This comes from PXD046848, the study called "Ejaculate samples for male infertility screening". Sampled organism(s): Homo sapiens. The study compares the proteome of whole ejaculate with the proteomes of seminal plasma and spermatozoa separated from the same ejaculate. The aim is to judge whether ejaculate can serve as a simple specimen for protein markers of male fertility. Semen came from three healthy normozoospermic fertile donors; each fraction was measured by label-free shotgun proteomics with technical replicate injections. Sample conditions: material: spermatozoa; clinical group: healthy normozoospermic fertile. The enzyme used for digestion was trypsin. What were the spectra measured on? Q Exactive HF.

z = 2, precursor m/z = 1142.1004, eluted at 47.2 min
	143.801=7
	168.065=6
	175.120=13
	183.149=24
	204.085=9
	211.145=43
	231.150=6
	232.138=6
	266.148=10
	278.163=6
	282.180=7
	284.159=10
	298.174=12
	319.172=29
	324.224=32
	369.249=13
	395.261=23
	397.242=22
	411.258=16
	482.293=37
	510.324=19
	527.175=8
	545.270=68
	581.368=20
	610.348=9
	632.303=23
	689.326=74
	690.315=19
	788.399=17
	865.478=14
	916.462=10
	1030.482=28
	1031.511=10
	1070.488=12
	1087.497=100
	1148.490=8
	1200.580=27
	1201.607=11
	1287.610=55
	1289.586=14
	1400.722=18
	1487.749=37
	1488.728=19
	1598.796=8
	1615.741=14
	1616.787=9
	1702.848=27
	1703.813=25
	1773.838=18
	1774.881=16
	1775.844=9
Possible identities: {"VSPLLASQSLSIGNQVGSPESGR": "confident, 99%"}
PTMs: none
Elemental formula: C96H163N29O35
Monoisotopic mass: 2282.1866 Da
Mass error: -0.2 ppm
Intensity explained: 72%
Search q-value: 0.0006
Protein: Acrosin-binding protein (ACRBP, Q8NEB7)
Taxon: Homo sapiens
Neutral mass: 2282.186 Da
Cleavage: one end was not made by the enzyme
Fragment annotation:
y11: 1087.497
y7: 689.326
y5: 545.270
y13: 1287.610
internal PL: 211.145
y15: 1487.749
y3: 319.172
y10: 1030.482
y17: 1702.848
y12: 1200.580
internal PL-CO: 183.149
y6: 632.303
b4: 397.242
b6: 581.368
b5: 510.324
y14: 1400.722
y18: 1773.838
y8: 788.399
internal SPLL: 411.258
b9-H2O: 865.478
y1: 175.120
a4: 369.249
internal SPL: 298.174
y11-NH3: 1070.488
y9: 916.462
b3-H2O: 266.148
b3: 284.159
y16-NH3: 1598.796
y2: 232.138